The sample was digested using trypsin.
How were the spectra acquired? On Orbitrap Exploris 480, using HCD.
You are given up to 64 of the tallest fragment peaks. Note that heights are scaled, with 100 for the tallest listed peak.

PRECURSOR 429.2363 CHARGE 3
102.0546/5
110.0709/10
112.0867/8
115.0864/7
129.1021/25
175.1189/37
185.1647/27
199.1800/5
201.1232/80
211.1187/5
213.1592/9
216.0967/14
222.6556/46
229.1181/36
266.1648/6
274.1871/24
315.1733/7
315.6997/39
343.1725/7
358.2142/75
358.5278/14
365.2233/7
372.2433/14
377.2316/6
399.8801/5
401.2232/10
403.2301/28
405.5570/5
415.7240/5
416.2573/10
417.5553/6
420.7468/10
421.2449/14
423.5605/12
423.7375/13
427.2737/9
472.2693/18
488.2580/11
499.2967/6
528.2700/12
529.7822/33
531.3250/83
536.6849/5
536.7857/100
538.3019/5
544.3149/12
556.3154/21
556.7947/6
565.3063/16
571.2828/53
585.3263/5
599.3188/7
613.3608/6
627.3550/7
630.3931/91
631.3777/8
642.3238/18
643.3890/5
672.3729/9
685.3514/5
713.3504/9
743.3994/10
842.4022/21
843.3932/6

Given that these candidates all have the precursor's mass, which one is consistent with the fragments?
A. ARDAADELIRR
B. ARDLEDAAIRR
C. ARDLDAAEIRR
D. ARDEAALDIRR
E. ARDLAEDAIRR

Pick C, ARDLDAAEIRR. b and y ions matched: 6 for A, 7 for B, 11 for C, 6 for D and 7 for E.

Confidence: 0.99
Assignments: 358.2142 -> y6++, 571.2828 -> b5, 222.6556 -> y3++, 175.1189 -> y1, 529.7822 -> y9++, 842.4022 -> b8, 556.3154 -> y4-NH3, 472.2693 -> y8++, 642.3238 -> b6, 423.5605 -> parent-NH3+++, 427.2737 -> y3-NH3, 713.3504 -> b7, 112.0867 -> immonium R-NH3, 599.3188 -> y10-NH3++, 627.3550 -> y5-NH3, 343.1725 -> b3, 102.0546 -> immonium E, 405.5570 -> y10+++, 211.1187 -> b2-NH3, 415.7240 -> y7++